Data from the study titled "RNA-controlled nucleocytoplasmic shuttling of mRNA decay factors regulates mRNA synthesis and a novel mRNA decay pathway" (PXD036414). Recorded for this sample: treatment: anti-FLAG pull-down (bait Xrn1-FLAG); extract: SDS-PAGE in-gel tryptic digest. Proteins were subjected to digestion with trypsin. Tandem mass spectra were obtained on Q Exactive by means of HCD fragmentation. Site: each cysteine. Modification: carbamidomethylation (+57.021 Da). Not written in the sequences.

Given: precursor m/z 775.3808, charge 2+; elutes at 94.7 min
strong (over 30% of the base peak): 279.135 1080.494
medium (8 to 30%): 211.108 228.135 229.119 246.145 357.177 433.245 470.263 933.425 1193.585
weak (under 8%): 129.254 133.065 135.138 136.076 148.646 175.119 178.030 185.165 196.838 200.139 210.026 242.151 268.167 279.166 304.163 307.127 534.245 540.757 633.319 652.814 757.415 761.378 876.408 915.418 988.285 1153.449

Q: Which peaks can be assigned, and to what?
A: y1 +R 175.119, y2 +E 304.163, y4 +TE 534.245, y5 +V 633.319, y6 +Q 761.378, y7 +D 876.408, y8 +G 933.425, y9 +F 1080.494, y9²⁺ 540.757, y10 +I 1193.585, b2 +(ac)-SV 229.119, b3 +Q 357.177, b4 +I 470.263, y8-H2O 915.418, y11-NH3²⁺ 652.814, b2-H2O 211.108, int. VQ-CO 200.139, int. VQ 228.135, int. QI 242.151

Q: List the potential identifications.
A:
* (ac)-SVQIFGDQVTEER - 0.99

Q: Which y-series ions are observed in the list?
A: y1, y2, y4, y5, y6, y7, y8, y9 and y10.